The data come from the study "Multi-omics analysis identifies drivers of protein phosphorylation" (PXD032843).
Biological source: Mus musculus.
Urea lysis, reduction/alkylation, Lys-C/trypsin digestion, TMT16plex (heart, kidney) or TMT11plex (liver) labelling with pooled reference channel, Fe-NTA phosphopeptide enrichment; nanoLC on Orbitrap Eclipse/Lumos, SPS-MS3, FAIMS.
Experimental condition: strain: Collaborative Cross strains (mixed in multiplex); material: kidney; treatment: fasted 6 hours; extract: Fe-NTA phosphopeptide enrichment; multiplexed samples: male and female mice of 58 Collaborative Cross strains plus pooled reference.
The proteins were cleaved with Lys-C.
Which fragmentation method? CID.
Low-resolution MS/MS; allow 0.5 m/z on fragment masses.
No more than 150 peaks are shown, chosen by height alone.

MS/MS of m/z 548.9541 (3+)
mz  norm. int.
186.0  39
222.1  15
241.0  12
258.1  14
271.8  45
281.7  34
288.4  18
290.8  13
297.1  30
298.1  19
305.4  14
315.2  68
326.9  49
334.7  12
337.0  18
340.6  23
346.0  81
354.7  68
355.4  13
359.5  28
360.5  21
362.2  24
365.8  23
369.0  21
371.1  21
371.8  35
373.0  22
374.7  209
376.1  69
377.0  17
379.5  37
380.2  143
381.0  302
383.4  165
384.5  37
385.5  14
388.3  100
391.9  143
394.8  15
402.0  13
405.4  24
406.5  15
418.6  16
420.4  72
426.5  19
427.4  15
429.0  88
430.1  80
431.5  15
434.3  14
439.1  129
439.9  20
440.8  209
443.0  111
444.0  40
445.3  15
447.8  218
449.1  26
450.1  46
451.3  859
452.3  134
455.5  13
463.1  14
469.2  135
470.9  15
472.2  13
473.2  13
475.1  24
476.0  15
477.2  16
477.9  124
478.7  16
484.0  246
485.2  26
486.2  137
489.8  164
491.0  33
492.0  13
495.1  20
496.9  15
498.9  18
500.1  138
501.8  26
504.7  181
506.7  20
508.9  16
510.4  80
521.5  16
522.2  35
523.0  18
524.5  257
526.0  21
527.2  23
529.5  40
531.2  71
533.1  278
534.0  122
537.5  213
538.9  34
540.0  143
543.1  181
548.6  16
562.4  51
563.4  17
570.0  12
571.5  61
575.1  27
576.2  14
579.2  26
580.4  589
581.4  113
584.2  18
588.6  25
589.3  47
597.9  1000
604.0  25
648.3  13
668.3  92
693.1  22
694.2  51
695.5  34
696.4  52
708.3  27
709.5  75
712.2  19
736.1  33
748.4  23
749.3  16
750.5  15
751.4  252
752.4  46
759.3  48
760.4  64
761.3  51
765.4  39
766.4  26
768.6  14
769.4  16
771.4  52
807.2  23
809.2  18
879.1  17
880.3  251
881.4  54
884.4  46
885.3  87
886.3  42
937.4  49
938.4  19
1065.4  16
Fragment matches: b8(2+) = 597.9; y1 = 451.3; y2 = 580.4; b7(2+) = 533.1; b7-H2O(2+) = 524.5; b4 = 751.4; b5 = 880.3; y5(2+) = 447.8; b5(2+) = 440.8; precursor-H2O(3+) = 543.1; y4(2+) = 383.4; b5-H3PO4(2+) = 391.9; b1 = 486.2; b6(2+) = 469.2; y1 isotope = 452.3; y2 isotope = 581.4; b5 isotope = 881.4; y2-H2O = 562.4; b6 = 937.4; b4 isotope = 752.4; y4 = 765.4; b6 isotope = 938.4; y2-H2O isotope = 563.4
Peptide matches:
#1 [TMTpro]-T[Phospho]PPAEGQEK[TMTpro] | 0.99
PTMs: a TMTpro tag on the N-terminus, phosphorylation on T1 and a TMTpro tag on K9
Elemental formula: C56[13C]14H116N13[15N]4O25P
Bond coverage: 6 of 8
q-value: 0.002
Protein: Translin-associated protein X (Tsnax, Q9QZE7)
Measured neutral mass: 1643.840 Da
Order not fixed by the main ion series: P2-A4